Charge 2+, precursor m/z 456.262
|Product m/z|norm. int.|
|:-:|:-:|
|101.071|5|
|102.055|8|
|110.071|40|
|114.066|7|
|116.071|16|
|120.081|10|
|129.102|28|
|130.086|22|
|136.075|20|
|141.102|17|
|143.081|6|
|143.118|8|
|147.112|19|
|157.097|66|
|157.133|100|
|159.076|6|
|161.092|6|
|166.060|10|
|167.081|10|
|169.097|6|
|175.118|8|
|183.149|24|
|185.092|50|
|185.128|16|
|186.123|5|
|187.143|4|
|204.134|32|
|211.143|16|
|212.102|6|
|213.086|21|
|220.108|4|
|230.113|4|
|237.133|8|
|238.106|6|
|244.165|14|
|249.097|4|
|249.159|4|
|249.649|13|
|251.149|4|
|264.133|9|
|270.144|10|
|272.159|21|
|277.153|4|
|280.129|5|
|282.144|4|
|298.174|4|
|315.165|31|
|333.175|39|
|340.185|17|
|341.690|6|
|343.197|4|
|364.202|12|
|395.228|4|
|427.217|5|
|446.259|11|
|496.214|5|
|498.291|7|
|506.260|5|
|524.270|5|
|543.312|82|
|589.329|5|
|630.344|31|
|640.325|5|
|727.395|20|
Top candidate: ALPSPIE(cam)K
Probability: 75%
Fragment assignments:
a2 157.13
y4 543.31
int PS-CO 157.10
int PS 185.09
y2 333.18
y5 630.34
y2-H2O 315.17
y1-H2O 129.10
int LP-CO 183.15
y1-NH3 130.09
y4^2+ 272.16
y6 727.40
y1 147.11
b2 185.13
int LP 211.14
y6^2+ 364.20
y3 446.26
int PS-H2O 167.08
int PSP-H2O 264.13
int LPS 298.17
int PSP 282.14
int LPSP 395.23

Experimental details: Biological source: Rattus norvegicus. Sample conditions: method: nanoLC-MS/MS, data-dependent acquisition, label-free. Cleaved with trypsin.